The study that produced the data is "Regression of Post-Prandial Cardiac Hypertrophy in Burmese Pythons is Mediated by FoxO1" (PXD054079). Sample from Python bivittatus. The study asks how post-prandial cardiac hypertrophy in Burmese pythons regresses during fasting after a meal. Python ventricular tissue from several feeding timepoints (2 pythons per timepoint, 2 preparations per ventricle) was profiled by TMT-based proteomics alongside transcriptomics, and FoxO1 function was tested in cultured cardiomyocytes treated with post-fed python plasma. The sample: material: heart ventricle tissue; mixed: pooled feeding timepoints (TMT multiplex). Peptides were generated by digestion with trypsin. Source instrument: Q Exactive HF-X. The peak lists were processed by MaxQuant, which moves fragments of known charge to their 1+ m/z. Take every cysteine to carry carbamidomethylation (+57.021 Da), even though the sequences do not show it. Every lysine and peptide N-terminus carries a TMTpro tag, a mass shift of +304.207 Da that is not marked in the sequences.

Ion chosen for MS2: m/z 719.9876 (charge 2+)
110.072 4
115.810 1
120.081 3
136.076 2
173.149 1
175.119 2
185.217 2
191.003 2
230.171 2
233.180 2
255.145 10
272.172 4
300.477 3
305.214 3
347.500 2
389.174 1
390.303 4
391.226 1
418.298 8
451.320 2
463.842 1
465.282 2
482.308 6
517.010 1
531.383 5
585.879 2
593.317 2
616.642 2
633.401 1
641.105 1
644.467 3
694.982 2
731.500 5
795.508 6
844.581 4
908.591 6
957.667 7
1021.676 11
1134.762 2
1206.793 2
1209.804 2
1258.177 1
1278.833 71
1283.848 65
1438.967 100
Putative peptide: LLLSLLPLPR, confident
Modifications: only the fixed ones | Chemical formula: C63[13C]7H124N14[15N]2O15 | Calculated mass: 1437.9608 Da | Precursor mass error: -0.1 ppm | Matched intensity: 50% | Bond coverage: 8 of 9 | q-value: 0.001 | From protein: Phospholipase (PLD2, A0A9F5N089) | Location: 101-110 | Protein's organism: Python bivittatus | Residues whose order the peaks leave open: P7-L8
Peak assignments: 175.119 y1 | 255.145 y2-NH3 | 272.172 y2 | 305.214 tag ion | 390.303 a1 | 418.298 b1 | 465.282 y4-NH3 | 482.308 y4 | 531.383 b2 | 644.467 b3 | 731.500 b4 | 795.508 y7 | 844.581 b5 | 908.591 y8 | 957.667 b6 | 1021.676 y9 | 1438.967 parent